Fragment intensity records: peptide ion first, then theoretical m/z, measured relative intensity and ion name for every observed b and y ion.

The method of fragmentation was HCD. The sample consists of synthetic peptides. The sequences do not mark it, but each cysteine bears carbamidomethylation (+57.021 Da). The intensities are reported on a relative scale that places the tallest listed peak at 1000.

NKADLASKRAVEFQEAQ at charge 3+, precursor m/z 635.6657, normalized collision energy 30
[147.076,1000] [y1], [844.442,930] [b15^2], [879.960,690] [b16^2], [218.114,530] [y2], [779.920,410] [b14^2], [715.891,220] [b13^2], [642.357,210] [b12^2], [243.145,170] [b2], [831.926,150] [y15^2], [429.209,130] [b4]
[314.182,120] [b3], [542.293,120] [b5], [577.836,110] [b11^2], [613.330,70] [b6], [738.894,50] [y13^2], [796.407,50] [y14^2], [347.156,40] [y3], [700.362,40] [b7]

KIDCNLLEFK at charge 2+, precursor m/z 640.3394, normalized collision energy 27
[294.181,1000] [y2], [1038.492,946] [y8], [986.498,728] [b8], [1151.577,533] [y9], [923.466,304] [y7], [147.113,283] [y1], [357.213,217] [b3], [423.224,206] [y3], [857.455,196] [b7], [1133.566,196] [b9]
[242.186,163] [b2], [536.308,141] [y4], [744.371,130] [b6], [763.435,65] [y6], [429.231,33] [b7^2], [493.752,33] [b8^2], [576.292,33] [y9^2], [649.392,33] [y5], [372.689,22] [b6^2], [517.244,22] [b4]
[567.287,22] [b9^2]

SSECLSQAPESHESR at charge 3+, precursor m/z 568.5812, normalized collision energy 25
[564.257,1000] [y10^2], [700.815,780] [y12^2], [620.799,540] [y11^2], [765.336,480] [y13^2], [421.194,320] [y7^2], [456.712,290] [y8^2], [841.380,260] [y7], [175.071,170] [b2], [520.741,140] [y9^2], [464.145,90] [b4]
[577.229,80] [b5], [912.417,80] [y8], [304.114,60] [b3], [262.151,40] [y2], [615.284,40] [y5], [808.852,40] [y14^2], [863.356,30] [b8], [1127.508,30] [y10], [308.146,20] [y5^2], [391.194,20] [y3]
[528.253,20] [y4], [664.261,20] [b6], [744.327,20] [y6], [792.319,20] [b7], [1040.476,20] [y9]

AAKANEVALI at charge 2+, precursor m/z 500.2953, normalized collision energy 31
[755.405,1000] [b8], [245.186,460] [y2], [132.102,410] [y1], [585.299,340] [b6], [684.367,320] [b7], [868.489,200] [b9], [342.687,180] [b7^2], [378.206,120] [b8^2], [342.214,90] [b4], [143.081,50] [b2]
[293.153,50] [b6^2], [456.257,50] [b5], [316.223,40] [y3], [271.176,30] [b3], [857.509,30] [y8]

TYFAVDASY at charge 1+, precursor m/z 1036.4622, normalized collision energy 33
[412.187,1000] [b3], [265.118,910] [b2], [483.224,480] [b4], [269.113,110] [y2], [582.292,60] [b5], [182.081,40] [y1], [697.319,30] [b6], [340.150,20] [y3], [768.356,10] [b7]

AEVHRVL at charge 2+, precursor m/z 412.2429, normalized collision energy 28
[524.330,1000] [y4], [623.399,890] [y5], [312.203,670] [y5^2], [201.087,630] [b2], [262.669,470] [y4^2], [387.271,300] [y3], [376.724,200] [y6^2], [132.102,180] [y1], [297.161,180] [b5^2], [752.441,120] [y6]
[346.696,110] [b6^2], [593.315,100] [b5], [692.384,50] [b6], [231.170,40] [y2]

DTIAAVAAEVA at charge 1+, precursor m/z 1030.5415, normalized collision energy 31
[472.240,1000] [b5], [642.346,480] [b7], [401.203,470] [b4], [571.309,470] [b6], [713.383,170] [b8], [330.166,160] [b3]

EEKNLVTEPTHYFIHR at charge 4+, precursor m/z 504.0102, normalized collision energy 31
[535.780,1000] [y8^2], [650.825,450] [y10^2], [436.730,300] [y6^2], [735.394,300] [y5], [614.314,240] [b5], [572.330,210] [y4], [1070.553,160] [y8], [175.119,130] [y1], [872.453,130] [y6], [487.254,90] [y7^2]
[312.178,80] [y2], [425.262,80] [y3], [600.301,70] [y9^2], [973.500,70] [y7], [501.230,50] [b4], [357.523,40] [y8^3], [700.359,40] [y11^2], [387.187,10] [b3], [713.383,10] [b6]

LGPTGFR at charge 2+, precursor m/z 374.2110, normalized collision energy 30
[634.331,1000] [y6], [480.257,890] [y4], [289.158,830] [y5^2], [577.309,480] [y5], [379.209,440] [y3], [171.113,220] [b2], [175.119,110] [y1], [317.669,30] [y6^2], [322.187,30] [y2], [240.632,10] [y4^2]

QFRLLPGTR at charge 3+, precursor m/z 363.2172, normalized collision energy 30
[430.241,1000] [y4], [333.188,330] [y3], [215.624,280] [y4^2], [432.235,180] [b3], [545.319,160] [b4], [175.119,130] [y1], [480.293,70] [y8^2], [658.404,50] [b5], [273.163,40] [b4^2], [276.167,30] [y2]
[543.325,30] [y5], [216.621,20] [b3^2], [406.759,20] [y7^2], [656.409,20] [y6]

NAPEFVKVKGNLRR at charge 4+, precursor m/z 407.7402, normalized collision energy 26
[481.625,1000] [y12^3], [608.885,140] [y10^2], [449.274,100] [y11^3], [186.087,80] [b2], [406.259,80] [y10^3], [505.304,80] [y13^3], [673.407,80] [y11^2], [485.817,70] [y8^2], [421.770,50] [y7^2], [535.351,50] [y9^2]
[175.119,30] [y1], [372.235,30] [y6^2], [308.188,20] [y5^2]

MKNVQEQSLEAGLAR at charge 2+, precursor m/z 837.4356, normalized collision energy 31
[1201.617,1000] [y11], [1073.559,760] [y10], [1414.729,640] [y13], [944.516,530] [y9], [816.457,490] [y8], [374.186,440] [b3], [260.143,430] [b2], [1300.686,430] [y12], [487.299,340] [y5], [771.915,310] [y14^2]
[616.341,240] [y6], [473.254,230] [b4], [729.425,170] [y7], [416.262,160] [y4], [175.119,140] [y1], [601.313,110] [b5], [246.156,90] [y2], [858.414,60] [b7], [1187.573,40] [b10], [359.240,30] [y3]
[1058.530,30] [b9], [707.868,20] [y13^2], [1428.715,20] [b13], [1499.752,20] [b14], [658.319,10] [b12^2], [1258.610,10] [b11], [1315.631,10] [b12]

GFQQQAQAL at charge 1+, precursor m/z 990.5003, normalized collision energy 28
[660.310,1000] [b6], [859.406,930] [b8], [333.156,600] [b3], [589.273,600] [b5], [461.214,510] [b4], [788.369,390] [b7], [205.097,210] [b2], [530.293,200] [y5], [331.198,140] [y3], [658.352,100] [y6]